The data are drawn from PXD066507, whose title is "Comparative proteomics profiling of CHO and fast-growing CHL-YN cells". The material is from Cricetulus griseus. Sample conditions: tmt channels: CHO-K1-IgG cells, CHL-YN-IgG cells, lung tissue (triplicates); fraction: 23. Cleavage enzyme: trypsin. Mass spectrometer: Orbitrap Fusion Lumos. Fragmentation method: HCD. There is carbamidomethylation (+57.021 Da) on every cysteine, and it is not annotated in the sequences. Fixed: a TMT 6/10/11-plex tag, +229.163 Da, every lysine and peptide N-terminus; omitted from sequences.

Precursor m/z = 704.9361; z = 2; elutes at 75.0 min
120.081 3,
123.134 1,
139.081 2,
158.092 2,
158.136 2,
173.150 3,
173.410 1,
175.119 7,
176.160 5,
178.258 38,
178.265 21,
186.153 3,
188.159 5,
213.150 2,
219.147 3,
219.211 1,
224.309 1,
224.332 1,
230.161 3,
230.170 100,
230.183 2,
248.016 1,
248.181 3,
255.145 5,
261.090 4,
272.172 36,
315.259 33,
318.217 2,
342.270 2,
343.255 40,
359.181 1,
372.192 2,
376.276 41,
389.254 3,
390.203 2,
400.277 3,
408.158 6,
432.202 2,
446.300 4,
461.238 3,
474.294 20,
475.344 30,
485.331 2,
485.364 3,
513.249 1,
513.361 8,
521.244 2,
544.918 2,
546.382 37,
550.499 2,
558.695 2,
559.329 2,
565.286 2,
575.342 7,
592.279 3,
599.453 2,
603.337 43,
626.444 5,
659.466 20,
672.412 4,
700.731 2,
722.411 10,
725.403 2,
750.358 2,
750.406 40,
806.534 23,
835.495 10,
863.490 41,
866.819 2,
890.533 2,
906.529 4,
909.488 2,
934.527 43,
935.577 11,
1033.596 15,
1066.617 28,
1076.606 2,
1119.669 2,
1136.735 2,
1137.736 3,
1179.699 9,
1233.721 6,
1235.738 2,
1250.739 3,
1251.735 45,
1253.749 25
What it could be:
#1 IMEFLAVK [very strong, 99%]
Chemical formula: C61[13C]8H115N11[15N]2O15S
Monoisotopic mass: 1407.8565 Da
Error: +0.8 ppm
Intensity explained: 67%
Neutral mass: 1407.858 Da
Order not fixed by the main ion series: none
Peak assignments:
376.28: y1
475.34: y2
546.38: y3
659.47: y4
806.53: y5
935.58: y6
1066.62: y7
343.26: b1
474.29: b2
603.34: b3
750.41: b4
863.49: b5
934.53: b6
1033.60: b7
315.26: a1
446.30: a2
575.34: a3
722.41: a4
835.50: a5
906.53: a6
261.09: int. ME
372.19: int. EFL-H2O
390.20: int. EFL
408.16: int. MEF
461.24: int. EFLA
521.24: int. MEFL
120.08: imm(F)
230.17: cleaved tag